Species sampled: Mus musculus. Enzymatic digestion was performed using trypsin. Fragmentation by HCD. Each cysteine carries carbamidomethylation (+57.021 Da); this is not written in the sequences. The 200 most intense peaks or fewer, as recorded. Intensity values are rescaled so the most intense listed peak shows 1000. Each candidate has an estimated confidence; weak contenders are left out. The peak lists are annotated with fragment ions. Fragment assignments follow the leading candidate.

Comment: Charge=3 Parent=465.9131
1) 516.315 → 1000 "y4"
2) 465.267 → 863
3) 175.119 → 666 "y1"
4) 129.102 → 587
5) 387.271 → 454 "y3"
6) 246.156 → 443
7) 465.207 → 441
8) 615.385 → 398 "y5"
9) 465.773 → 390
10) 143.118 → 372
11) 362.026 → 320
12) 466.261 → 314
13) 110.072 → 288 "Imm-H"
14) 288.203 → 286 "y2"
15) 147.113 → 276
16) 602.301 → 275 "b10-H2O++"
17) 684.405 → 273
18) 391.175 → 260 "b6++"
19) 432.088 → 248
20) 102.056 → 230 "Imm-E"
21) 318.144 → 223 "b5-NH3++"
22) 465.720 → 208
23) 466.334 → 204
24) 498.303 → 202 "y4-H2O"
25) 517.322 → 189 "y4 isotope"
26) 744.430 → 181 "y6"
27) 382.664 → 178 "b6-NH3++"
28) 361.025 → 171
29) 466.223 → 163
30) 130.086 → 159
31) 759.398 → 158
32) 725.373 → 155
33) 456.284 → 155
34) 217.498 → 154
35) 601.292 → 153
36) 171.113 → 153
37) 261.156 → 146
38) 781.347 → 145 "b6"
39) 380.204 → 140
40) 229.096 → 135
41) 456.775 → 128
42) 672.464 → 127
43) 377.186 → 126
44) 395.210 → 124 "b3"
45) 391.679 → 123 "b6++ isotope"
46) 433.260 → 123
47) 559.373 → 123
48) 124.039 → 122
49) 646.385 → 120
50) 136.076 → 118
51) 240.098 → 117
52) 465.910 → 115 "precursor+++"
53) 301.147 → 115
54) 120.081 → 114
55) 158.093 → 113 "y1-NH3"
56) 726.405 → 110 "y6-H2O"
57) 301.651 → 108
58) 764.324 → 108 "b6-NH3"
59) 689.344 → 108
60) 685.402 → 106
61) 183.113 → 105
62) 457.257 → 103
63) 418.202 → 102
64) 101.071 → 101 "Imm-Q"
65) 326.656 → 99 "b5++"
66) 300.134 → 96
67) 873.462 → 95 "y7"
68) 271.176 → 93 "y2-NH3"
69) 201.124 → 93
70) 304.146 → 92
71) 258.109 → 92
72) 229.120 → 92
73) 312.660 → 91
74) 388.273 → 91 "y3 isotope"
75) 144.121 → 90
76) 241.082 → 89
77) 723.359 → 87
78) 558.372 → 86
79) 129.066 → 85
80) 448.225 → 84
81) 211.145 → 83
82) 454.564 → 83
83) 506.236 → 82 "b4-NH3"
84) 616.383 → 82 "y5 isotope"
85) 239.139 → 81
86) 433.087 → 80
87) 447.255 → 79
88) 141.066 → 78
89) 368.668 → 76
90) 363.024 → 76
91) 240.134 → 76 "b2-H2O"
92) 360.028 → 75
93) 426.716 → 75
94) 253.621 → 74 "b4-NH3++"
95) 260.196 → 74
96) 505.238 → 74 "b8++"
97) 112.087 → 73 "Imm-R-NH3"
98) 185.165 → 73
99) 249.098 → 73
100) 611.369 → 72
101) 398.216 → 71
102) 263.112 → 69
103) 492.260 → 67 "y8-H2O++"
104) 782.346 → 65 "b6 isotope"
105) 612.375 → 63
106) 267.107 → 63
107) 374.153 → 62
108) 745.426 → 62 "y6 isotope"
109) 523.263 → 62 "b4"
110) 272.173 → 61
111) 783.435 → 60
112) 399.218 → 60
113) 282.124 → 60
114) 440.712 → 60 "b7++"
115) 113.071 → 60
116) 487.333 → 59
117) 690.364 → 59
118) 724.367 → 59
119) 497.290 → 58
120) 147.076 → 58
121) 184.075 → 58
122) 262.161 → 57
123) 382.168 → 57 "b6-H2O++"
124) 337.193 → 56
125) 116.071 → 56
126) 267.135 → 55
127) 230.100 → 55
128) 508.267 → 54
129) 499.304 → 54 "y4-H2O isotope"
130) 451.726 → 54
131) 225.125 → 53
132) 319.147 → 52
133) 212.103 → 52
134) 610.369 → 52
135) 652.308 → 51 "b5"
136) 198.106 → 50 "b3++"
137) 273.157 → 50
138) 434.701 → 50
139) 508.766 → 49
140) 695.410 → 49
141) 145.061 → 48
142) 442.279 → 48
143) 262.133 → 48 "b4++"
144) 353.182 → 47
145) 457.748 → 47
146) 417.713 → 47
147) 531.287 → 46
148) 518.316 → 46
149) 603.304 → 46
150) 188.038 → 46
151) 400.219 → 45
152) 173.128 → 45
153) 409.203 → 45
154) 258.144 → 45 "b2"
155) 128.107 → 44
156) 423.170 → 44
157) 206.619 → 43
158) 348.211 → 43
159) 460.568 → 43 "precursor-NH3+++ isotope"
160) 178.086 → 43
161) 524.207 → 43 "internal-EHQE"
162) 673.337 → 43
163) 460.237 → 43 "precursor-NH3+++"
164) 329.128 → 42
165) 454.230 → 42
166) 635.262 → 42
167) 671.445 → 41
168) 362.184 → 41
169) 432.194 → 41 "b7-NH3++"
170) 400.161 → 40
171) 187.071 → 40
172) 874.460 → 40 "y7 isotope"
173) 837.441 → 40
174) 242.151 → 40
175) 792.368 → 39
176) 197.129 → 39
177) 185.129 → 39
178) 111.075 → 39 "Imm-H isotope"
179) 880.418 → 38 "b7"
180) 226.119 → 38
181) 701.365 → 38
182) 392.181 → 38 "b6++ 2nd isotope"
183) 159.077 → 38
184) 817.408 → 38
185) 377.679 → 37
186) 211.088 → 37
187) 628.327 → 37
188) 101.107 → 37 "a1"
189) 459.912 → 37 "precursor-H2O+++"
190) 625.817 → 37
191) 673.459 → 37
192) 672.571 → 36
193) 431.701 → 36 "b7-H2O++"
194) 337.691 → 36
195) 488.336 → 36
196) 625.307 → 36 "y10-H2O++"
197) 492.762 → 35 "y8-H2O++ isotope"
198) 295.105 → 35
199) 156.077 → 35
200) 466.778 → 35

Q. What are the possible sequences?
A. KEHQEEVEVLR - 99%

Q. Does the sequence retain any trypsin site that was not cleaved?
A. 1, after K1.